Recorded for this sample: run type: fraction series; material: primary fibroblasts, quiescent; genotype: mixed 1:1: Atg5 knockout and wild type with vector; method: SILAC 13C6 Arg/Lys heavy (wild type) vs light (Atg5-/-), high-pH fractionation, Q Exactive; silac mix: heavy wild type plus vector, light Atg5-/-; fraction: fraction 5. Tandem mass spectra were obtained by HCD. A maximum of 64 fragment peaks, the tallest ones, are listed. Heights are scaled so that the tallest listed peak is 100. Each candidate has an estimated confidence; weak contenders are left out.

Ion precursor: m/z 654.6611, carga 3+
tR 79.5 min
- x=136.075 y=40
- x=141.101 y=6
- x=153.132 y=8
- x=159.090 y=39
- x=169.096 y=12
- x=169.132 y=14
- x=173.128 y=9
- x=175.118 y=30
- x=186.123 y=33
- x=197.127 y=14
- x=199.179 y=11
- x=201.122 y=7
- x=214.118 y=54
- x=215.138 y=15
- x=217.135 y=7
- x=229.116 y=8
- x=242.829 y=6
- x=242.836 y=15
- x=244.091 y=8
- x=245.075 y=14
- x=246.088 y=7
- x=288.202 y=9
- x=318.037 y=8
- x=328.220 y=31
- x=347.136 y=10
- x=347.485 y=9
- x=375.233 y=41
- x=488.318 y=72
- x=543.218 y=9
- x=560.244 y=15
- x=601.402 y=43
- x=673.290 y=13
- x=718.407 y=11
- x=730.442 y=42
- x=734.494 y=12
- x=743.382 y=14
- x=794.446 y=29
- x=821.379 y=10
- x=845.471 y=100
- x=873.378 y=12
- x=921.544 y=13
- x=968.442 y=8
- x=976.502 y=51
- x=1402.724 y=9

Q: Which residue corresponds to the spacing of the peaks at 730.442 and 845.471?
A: Spacing 115.029 -> aspartate (D), residue mass 115.027.

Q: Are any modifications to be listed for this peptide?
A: No, none.

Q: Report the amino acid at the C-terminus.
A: R = arginine.

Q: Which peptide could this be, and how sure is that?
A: NVNMTPSELMDEIISIR (prob. 99%)

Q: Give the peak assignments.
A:
int IS-CO: 173.13
y1: 175.12
a2: 186.12
int IS: 201.12
b2: 214.12
int DE: 245.08
int NM: 246.09
y2: 288.20
int NMT: 347.14
y3: 375.23
y4: 488.32
b5-NH3: 543.22
b5: 560.24
y5: 601.40
y6: 730.44
y13-H2O(2+): 743.38
y7: 845.47
b8: 873.38
b9-H2O: 968.44
y8: 976.50
y12: 1402.72

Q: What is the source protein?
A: Myoferlin (MYOF, Q9NZM1), residues 248 to 264.

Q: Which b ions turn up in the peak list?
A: b2, b5 and b8.

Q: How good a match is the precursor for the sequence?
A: Compared with the calculated m/z (654.6605), the error amounts to +0.9 ppm.